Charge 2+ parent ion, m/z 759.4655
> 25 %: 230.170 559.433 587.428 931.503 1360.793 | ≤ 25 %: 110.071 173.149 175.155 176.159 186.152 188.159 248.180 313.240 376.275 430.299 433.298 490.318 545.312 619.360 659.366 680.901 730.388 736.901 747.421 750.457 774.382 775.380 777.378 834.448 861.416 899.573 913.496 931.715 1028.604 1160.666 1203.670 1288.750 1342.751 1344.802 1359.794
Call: [+229.1629]-K[+229.1629]PSQEGGK[+229.1629] (99%)
Modifications: a TMT 6/10/11-plex tag on the N-terminus, a TMT 6/10/11-plex tag on K1 and a TMT 6/10/11-plex tag on K8
Elemental formula: C58[13C]12H119N14[15N]3O19
Monoisotopic mass: 1516.9182 Da
Mass error: -1.1 ppm
Share of listed intensity explained: 69%
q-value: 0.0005
Precursor neutral mass: 1516.916 Da
Order taken from the database: none
Fragment ions: {"230.170": "cleaved tag", "376.275": "y1", "433.298": "y2", "490.318": "y3", "559.433": "a1", "587.428": "b1", "619.360": "y4", "730.388": "y5-NH3", "747.421": "y5", "750.457": "precursor-H2O²⁺", "834.448": "y6", "899.573": "b4", "913.496": "y7-H2O", "931.503": "y7", "1028.604": "b5"}

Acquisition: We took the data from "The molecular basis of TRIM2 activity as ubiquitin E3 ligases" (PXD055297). The study's record names Homo sapiens and Mus musculus. Recorded for this sample: method: TMT isobaric labelling, high pH reversed-phase fractionation, nanoLC-MS/MS DDA; fraction: fraction 3. Digested with trypsin. Tandem mass spectra were obtained by HCD.